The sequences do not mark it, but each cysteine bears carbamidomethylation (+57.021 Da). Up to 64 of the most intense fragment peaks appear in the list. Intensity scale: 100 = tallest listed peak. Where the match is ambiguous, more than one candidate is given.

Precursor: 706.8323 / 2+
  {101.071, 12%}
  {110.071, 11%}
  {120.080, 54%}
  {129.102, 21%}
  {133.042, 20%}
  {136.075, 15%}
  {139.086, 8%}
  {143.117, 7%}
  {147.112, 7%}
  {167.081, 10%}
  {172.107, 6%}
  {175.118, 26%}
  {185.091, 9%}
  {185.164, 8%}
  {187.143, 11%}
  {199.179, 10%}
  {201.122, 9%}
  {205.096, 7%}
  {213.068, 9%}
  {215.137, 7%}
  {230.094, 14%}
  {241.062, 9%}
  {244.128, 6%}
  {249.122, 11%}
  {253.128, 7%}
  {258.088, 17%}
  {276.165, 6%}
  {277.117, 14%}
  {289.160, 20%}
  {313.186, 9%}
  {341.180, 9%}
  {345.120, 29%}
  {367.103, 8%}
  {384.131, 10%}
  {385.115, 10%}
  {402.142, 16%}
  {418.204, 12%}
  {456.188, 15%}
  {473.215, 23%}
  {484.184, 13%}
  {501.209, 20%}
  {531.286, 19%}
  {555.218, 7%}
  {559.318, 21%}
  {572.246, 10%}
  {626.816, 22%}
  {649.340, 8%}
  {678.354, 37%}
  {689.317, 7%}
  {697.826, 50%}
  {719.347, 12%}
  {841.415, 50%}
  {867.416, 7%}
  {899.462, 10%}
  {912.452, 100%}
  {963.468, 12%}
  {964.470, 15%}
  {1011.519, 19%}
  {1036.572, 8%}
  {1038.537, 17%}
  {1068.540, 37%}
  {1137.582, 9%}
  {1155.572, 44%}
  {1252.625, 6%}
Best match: CPSGVAYFLENR
Confidence: 0.99
Mods: only the fixed ones
Elemental formula: C62H93N17O19S
Calculated mass: 1411.6554 Da
Error: -3.8 ppm
Bond coverage: 11 of 11
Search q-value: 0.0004
Neutral mass: 1411.650 Da
Stretches of unproven order: none
Fragment annotation: y1 175.118; y2 289.160; y3 418.204; y4 531.286; y5 678.354; y6 841.415; y7 912.452; y8 1011.519; y9 1068.540; y10 1155.572; y11 1252.625; y11^2+ 626.816; b2 258.088; b3 345.120; b4 402.142; b5 501.209; b6 572.246; b4-H2O 384.131; a1 133.042; a2 230.094; a5 473.215; precursor-H2O^2+ 697.826; PS-H2O internal 167.081; PS internal 185.091; SGV internal 244.128; PSGV internal 341.180; immonium F 120.080; immonium Y 136.075

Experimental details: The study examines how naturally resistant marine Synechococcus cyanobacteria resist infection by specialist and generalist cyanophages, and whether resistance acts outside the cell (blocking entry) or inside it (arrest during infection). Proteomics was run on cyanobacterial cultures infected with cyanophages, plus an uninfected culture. The sample: organism: Synechococcus; treatment: cyanophage infection. Digestion enzyme: trypsin. Fragment spectra were generated by HCD and measured on Q Exactive.